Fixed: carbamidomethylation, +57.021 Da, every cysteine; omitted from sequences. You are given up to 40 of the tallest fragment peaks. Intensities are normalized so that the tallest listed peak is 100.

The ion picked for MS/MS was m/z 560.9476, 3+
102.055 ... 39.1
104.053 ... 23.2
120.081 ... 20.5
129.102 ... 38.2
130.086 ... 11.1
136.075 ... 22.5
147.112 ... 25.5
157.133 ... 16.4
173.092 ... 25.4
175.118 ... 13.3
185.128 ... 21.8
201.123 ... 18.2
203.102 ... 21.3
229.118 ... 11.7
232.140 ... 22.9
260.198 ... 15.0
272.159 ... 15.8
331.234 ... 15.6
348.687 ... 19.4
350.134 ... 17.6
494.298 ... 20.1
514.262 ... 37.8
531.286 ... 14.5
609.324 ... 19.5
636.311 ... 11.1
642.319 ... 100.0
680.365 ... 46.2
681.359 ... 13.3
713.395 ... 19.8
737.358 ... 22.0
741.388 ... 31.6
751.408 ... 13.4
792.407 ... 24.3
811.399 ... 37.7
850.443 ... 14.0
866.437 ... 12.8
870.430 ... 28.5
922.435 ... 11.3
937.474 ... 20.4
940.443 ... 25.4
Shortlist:
1. LREDQVEMADYALK: firm
PTMs: none
Chemical formula: C72H117N19O25S
Precursor error: +1.2 ppm
Cleavages seen: 10 of 13
Protein: SUN domain-containing protein 3 (SUN3, Q8TAQ9)
Protein's organism: Homo sapiens
Identified fragments:
147.112,y1
260.198,y2
331.234,y3
494.298,y4
609.324,y5
680.365,y6
811.399,y7
940.443,y8
514.262,b4
642.319,b5
741.388,b6
870.430,b7
129.102,y1-H2O
130.086,y1-NH3
922.435,y8-H2O
713.395,a6
157.133,int. AL-CO
185.128,int. AL
201.123,int. VE-CO
229.118,int. VE
350.134,int. ADY
102.055,imm(E)
104.053,imm(M)
136.075,imm(Y)

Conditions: The sample was obtained from Homo sapiens. Experimental condition: material: ejaculated spermatozoa. Protease: trypsin. Fragmentation | HCD.